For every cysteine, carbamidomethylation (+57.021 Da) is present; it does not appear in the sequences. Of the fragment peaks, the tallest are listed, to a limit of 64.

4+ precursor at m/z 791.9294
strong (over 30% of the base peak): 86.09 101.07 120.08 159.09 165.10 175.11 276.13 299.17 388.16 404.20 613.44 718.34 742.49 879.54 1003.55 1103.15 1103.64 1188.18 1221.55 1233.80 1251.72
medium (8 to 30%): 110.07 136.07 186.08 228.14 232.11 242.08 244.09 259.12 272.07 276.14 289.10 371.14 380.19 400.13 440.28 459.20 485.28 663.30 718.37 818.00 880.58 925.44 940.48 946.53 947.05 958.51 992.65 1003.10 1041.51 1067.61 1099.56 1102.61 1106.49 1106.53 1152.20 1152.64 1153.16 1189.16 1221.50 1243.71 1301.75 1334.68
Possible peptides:
1. FQQCVQAVAQLEEERDQLIHELVLLR: probable, 90%
Modifications: only the fixed ones
Elemental formula: C138H226N40O43S
Share of listed intensity explained: 40%
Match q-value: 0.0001
Protein: Syncoilin (SYNC, Q9H7C4)
Protein positions: 179-204
Protein's organism: Homo sapiens
Observed mass: 3163.688 Da
Ion assignments:
- imm L/I, 86.09
- a1, 120.08
- y1, 175.11
- b2-17, 259.12
- b2, 276.13
- IHE internal, 380.19
- QCV internal, 388.16
- b3, 404.20
- y7^2, 440.28
- CVQA internal, 459.20
- y5, 613.44
- b5, 663.30
- y6, 742.49
- y7, 879.54
- y15^2, 946.53
- y8, 992.65
- y16^2, 1003.10
- y18^2, 1102.61
- y10, 1233.80
- y21^2, 1251.72

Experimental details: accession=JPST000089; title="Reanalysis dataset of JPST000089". Sample organism: Homo sapiens. The sample: strain: TIG-120; material: dermal fibroblast cells. Digestion was done with trypsin. Spectra from TripleTOF 5600.